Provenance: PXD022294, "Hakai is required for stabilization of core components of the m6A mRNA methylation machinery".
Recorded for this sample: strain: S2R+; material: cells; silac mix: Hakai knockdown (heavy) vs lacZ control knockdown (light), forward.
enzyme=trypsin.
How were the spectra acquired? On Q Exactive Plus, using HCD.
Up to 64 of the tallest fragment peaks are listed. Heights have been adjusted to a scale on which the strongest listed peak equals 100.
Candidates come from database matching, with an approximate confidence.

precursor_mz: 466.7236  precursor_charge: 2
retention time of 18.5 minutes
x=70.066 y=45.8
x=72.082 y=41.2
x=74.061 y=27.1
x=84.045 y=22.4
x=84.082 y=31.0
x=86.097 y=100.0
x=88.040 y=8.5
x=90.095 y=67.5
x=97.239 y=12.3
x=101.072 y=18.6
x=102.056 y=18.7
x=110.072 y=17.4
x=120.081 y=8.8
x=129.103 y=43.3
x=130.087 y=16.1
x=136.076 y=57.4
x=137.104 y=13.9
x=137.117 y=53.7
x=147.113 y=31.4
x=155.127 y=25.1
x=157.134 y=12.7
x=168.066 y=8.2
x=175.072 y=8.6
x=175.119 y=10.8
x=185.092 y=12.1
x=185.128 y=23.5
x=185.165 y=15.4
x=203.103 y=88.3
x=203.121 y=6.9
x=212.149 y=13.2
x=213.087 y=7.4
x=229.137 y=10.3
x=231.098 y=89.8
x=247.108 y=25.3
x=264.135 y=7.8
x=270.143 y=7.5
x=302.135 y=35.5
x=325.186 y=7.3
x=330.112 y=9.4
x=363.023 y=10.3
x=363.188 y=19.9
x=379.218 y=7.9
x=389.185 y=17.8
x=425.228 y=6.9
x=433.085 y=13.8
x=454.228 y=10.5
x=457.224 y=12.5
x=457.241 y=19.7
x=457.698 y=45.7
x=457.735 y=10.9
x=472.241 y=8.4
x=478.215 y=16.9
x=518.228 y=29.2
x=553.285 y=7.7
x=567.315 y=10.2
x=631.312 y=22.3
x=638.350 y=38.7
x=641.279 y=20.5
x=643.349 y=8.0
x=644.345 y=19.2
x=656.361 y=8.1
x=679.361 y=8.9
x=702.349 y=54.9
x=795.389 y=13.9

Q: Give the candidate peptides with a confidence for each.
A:
#1 TEALEGM(+15.99)R(+10.01) | 99%

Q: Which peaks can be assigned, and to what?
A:
74.061 → a1
84.045 → immonium E-H2O
86.097 → immonium L/I
102.056 → immonium E
185.128 → y1
203.103 → a2
213.087 → b2-H2O
231.098 → b2
302.135 → b3
325.186 → y3-CH4SO
389.185 → y3
454.228 → y4-CH4SO
518.228 → y4
567.315 → y5-CH4SO
631.312 → y5
638.350 → y6-CH4SO
702.349 → y6

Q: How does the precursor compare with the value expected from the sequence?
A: The calculated m/z comes out at 466.7227, for an error of +1.9 ppm.

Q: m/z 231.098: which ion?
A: The identity of the m/z 231.098 peak is b2: the first 2 residues (TE), charge 1+.

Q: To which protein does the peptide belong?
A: Regulatory protein zeste (Dmel\CG3548, Q9W140), residues 149 to 156.